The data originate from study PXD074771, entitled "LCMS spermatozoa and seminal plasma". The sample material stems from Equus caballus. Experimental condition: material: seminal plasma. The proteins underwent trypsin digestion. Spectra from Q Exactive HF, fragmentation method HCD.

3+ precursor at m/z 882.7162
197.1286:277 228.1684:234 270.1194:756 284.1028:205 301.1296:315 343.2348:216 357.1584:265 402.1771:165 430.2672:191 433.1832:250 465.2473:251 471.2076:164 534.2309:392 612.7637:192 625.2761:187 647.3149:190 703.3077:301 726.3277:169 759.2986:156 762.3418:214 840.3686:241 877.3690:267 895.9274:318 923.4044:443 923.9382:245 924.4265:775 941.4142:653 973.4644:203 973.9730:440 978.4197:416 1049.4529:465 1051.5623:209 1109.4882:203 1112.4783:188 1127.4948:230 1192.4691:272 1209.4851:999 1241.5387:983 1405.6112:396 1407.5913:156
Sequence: DVLHC[Carbamidomethyl]TNTWNPVC[Carbamidomethyl]ATDDITYHN
Posterior probability: 99%
Mods: carbamidomethylation on C5 and carbamidomethylation on C13 | Chemical formula: C112H164N32O39S2 | Theoretical neutral mass: 2645.1275 Da | Precursor error: -0.3 ppm | Intensity explained: 71% | Species: Equus caballus | Termini: one end was not made by the enzyme | Order taken from the database: D1-H4, P11-V12, H21-N22
Marked peaks:
- 197.1286: int. PV
- 270.1194: y2
- 301.1296: int. WN
- 357.1584: int. PVC[Carbamidomethyl]
- 402.1771: int. NTW
- 433.1832: y3
- 465.2473: b4
- 471.2076: b8^2+
- 534.2309: y4
- 612.7637: b10-17^2+
- 625.2761: b5
- 647.3149: y5
- 703.3077: y12^2+
- 726.3277: b6
- 762.3418: y6
- 840.3686: b7
- 877.3690: y7
- 923.4044: b8-18
- 941.4142: b8
- 978.4197: y8
- 1049.4529: y9
- 1109.4882: b9-18
- 1127.4948: b9
- 1209.4851: y10
- 1241.5387: b10
- 1405.6112: y12